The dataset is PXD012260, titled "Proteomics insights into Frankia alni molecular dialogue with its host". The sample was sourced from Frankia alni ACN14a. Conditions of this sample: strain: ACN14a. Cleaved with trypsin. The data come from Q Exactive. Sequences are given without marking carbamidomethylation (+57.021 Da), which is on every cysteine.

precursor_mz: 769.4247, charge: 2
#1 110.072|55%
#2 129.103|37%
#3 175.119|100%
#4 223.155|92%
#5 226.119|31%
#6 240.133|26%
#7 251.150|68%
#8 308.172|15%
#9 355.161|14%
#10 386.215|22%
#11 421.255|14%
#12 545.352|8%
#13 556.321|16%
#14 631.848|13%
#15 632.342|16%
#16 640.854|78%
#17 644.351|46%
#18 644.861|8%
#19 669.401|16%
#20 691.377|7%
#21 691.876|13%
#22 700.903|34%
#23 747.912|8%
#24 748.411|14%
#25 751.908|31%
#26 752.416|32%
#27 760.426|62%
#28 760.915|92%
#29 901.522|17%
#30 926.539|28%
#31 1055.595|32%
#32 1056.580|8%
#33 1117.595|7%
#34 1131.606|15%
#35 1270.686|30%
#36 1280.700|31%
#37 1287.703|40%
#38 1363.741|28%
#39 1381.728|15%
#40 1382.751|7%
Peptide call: HIGLSEAGVETIRR, probability 99%
Formula: C65H112N22O21
Precursor mass error: -1.6 ppm
Share of listed intensity explained: 58%
Cleavages seen: 7 of 13
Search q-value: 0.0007
Measured neutral mass: 1536.835 Da
Ion assignments: 175.119 [y1]; 760.915 [p-NH3²⁺]; 223.155 [a2]; 251.150 [b2]; 760.426 [p-H2O²⁺]; 110.072 [immonium H]; 644.351 [y12²⁺]; 1287.703 [y12]; 700.903 [y13²⁺]; 1270.686 [y12-NH3]; 1363.741 [b13]; 901.522 [y8]; 308.172 [b3]; 421.255 [b4]; 545.352 [y4]; 1117.595 [y10]